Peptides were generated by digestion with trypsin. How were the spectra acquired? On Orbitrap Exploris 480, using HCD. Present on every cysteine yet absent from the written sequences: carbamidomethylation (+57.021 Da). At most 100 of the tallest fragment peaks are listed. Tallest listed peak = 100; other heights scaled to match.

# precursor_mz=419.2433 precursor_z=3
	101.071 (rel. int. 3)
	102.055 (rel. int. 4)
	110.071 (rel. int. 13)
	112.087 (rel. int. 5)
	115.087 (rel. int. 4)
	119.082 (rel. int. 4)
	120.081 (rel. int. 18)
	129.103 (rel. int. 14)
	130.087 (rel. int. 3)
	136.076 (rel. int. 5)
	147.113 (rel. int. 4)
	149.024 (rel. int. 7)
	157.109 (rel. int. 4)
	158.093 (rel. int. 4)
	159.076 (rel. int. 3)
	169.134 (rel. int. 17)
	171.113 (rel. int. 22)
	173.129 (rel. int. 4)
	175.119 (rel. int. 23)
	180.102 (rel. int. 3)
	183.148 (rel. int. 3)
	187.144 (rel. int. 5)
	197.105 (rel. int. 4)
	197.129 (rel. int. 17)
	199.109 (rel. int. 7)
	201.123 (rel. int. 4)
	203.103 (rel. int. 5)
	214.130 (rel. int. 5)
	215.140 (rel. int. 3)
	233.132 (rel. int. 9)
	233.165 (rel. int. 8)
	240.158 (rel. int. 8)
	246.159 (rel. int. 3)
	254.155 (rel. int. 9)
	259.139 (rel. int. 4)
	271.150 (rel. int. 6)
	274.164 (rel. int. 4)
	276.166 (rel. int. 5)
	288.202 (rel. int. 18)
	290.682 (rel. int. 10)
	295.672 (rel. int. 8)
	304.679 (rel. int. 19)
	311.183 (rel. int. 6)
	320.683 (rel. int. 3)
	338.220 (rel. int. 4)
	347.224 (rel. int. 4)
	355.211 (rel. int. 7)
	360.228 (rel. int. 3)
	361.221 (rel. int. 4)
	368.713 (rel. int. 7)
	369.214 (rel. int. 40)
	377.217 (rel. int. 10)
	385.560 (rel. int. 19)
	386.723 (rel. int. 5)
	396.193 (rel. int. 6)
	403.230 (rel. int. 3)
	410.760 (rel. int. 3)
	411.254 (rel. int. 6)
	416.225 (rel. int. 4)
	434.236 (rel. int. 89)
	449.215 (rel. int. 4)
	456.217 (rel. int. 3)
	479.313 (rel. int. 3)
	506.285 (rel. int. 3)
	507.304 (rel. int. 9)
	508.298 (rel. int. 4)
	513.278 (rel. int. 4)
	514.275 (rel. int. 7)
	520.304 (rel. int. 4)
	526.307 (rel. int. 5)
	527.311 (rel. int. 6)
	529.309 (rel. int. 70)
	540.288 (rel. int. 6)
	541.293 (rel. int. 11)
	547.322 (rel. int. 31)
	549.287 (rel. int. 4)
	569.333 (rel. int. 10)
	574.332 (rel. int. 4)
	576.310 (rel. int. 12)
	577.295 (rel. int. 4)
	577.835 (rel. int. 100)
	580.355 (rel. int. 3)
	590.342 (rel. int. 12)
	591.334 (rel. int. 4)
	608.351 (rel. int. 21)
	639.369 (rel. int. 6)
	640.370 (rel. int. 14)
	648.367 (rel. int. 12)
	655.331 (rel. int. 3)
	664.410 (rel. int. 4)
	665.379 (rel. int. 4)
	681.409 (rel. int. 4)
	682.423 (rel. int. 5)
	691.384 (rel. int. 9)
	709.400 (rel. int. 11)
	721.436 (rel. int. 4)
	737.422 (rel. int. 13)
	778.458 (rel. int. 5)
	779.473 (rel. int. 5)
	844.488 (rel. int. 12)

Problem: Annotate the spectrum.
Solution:
- 175.12: y1
- 276.17: y2
- 377.22: y3
- 434.24: y4
- 547.32: y5
- 274.16: y5^2
- 648.37: y6
- 844.49: y8
- 529.31: y10^2
- 577.84: y11^2
- 385.56: y11^3
- 199.11: b2
- 608.35: b6
- 304.68: b6^2
- 709.40: b7
- 157.11: y1-H2O
- 158.09: y1-NH3
- 259.14: y2-NH3
- 416.23: y4-H2O
- 520.30: y10-H2O^2
- 590.34: b6-H2O
- 295.67: b6-H2O^2
- 691.38: b7-H2O
- 403.23: b8-NH3^2
- 171.11: a2
- 580.36: a6
- 681.41: a7
- 159.08: int. GT
- 169.13: int. PV-CO
- 173.13: int. VT-CO
- 187.14: int. TL-CO
- 197.13: int. PV
- 201.12: int. VT
- 203.10: int. TT
- 214.13: int. GR
- 215.14: int. TL
- 311.18: int. PGR
- 507.30: int. PGRPV
- 569.33: int. PVTLGT
- 112.09: imm R-NH3

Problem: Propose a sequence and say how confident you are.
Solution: TPGRPVTLGTTR
Estimated probability: 0.99
Alternatives: none in contention